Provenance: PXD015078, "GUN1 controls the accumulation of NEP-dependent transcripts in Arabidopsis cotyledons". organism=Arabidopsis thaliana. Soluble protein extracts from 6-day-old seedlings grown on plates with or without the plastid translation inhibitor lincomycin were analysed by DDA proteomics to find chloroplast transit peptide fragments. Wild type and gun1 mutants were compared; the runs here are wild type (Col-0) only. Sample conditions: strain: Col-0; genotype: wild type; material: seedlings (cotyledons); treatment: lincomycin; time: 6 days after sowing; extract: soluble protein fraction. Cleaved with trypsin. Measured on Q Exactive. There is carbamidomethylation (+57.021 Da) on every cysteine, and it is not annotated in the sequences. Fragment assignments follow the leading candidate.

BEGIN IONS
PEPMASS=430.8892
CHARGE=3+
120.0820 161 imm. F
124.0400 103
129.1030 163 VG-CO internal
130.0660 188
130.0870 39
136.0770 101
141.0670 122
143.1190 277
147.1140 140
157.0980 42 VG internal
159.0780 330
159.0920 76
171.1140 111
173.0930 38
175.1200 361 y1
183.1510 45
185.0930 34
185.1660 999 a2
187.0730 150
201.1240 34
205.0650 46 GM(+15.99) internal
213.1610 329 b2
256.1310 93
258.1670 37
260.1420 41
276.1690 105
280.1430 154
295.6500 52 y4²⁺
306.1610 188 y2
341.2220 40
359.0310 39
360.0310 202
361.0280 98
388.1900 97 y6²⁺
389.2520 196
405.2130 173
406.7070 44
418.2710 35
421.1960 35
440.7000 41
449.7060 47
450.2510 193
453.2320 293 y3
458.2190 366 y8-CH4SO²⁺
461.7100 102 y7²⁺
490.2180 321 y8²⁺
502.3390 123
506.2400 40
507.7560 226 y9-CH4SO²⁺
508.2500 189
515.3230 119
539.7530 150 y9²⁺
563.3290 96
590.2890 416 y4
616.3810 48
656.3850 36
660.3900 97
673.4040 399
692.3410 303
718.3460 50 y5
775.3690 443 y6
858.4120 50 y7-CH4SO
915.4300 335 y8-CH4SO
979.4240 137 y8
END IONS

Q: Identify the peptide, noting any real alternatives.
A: VLVGM(+15.99)GQHFMR
Certainty: 0.99

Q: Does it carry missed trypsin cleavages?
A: None.

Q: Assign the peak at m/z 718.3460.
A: You are looking at y5 at m/z 718.3460, which corresponds to the last 5 residues (QHFMR), charge 1+.